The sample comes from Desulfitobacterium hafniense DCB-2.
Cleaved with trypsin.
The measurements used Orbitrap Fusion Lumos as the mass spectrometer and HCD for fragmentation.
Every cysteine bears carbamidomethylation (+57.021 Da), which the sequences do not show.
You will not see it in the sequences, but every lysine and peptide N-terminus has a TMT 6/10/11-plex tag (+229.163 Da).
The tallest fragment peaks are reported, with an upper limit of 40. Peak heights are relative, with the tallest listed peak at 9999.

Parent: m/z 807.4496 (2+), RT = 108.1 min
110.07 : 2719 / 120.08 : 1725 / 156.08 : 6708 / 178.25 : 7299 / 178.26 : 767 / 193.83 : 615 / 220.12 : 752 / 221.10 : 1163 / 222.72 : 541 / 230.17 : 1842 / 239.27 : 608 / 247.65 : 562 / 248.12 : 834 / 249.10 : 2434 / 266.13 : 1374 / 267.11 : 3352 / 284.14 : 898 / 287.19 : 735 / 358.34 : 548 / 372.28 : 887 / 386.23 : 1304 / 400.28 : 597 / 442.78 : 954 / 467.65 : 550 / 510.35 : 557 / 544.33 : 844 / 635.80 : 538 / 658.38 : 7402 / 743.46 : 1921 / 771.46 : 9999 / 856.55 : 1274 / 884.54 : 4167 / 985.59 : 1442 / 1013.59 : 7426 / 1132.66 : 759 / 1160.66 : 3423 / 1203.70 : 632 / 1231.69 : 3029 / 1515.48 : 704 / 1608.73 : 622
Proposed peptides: {"GIGSNLIEFAVQH": "high, 99%"}
Chemical formula: C70[13C]4H117N18[15N]O21
Backbone bonds with an ion: 11 of 12
Source protein: GCN5-related N-acetyltransferase (Dhaf_2092, B8FRZ0)
Residues: 109-121
Protein's organism: Desulfitobacterium hafniense
Precursor neutral mass: 1612.885 Da
Stretches of unproven order: G3-S4
Matched peaks:
ion	m/z
Imm-H	110.07
Imm-F	120.08
y1	156.08
tag ion	230.17
y2-18	266.13
y2-17	267.11
y2	284.14
b1	287.19
a2	372.28
b2	400.28
b4	544.33
b5	658.38
a6	743.46
b6	771.46
a7	856.55
b7	884.54
a8	985.59
b8	1013.59
a9	1132.66
b9	1160.66
a10	1203.70
b10	1231.69